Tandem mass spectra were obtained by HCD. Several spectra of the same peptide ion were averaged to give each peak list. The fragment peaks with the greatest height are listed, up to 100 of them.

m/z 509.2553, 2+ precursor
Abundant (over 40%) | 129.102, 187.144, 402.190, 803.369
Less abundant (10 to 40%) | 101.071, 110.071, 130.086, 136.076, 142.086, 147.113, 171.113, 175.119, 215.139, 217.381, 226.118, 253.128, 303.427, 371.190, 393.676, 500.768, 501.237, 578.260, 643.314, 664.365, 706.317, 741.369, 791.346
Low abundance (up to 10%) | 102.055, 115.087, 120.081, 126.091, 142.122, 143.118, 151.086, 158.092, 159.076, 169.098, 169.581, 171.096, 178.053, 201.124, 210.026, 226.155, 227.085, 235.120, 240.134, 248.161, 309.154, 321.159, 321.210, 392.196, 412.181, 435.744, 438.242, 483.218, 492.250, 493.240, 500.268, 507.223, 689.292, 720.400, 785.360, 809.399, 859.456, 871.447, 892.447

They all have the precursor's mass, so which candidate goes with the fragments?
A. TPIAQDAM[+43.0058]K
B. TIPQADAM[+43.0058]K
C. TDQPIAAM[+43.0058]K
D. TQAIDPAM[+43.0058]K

Option B.

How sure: 99%
Identified fragments: 147.113: y1, 321.159: y2, 392.196: y3, 507.223: y4, 578.260: y5, 706.317: y6, 803.369: y7, 402.190: y7²⁺, 215.139: b2, 129.102: y1-H2O, 130.086: y1-NH3, 689.292: y6-NH3, 785.360: y7-H2O, 393.676: y7-NH3²⁺, 187.144: a2, 226.118: int PQ, 412.181: int PQAD, 483.218: int PQADA, 101.071: imm(Q)